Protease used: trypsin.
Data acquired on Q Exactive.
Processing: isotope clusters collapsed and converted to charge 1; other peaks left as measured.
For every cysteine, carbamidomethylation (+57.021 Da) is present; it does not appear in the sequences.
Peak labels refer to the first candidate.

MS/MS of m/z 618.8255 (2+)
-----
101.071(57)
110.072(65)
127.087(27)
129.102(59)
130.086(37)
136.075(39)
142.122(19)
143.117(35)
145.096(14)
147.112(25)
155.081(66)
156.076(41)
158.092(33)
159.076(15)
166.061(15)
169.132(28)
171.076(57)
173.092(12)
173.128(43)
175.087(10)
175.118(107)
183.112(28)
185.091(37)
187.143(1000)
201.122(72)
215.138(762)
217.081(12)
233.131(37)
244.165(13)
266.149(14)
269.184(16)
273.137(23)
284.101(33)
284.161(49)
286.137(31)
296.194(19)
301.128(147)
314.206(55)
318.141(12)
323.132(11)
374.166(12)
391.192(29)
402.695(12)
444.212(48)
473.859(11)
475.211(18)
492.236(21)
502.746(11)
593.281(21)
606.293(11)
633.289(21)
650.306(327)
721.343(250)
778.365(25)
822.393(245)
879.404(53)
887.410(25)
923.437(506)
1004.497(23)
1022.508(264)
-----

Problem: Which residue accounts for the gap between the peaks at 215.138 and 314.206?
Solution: The gap amounts to 99.068; the matching residue is valine (V) at residue mass 99.068.

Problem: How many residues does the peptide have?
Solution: Residue count: 12.

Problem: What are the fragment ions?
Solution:
int. TA-CO: 145.096
int. TA-H2O: 155.081
y1-NH3+: 158.092
int. GT: 159.076
int. TA: 173.092
int. VT-CO: 173.128
y1+: 175.118
int. VT-H2O: 183.112
a2+: 187.143
int. VT: 201.122
b2+: 215.138
int. SE: 217.081
b3-H2O+: 296.194
b3+: 314.206
y3-NH3+: 374.166
y3+: 391.192
y8-H2O++: 402.695
y4-NH3+: 475.211
y4+: 492.236
y5+: 593.281
y6+: 650.306
y7+: 721.343
y8+: 822.393
y9+: 923.437
y10-H2O+: 1004.497
y10+: 1022.508

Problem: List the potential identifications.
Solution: TLVTTAGTTSER (firm, 99%)

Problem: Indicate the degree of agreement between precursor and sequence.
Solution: Error in ppm: +0.6 (calculated m/z 618.8251).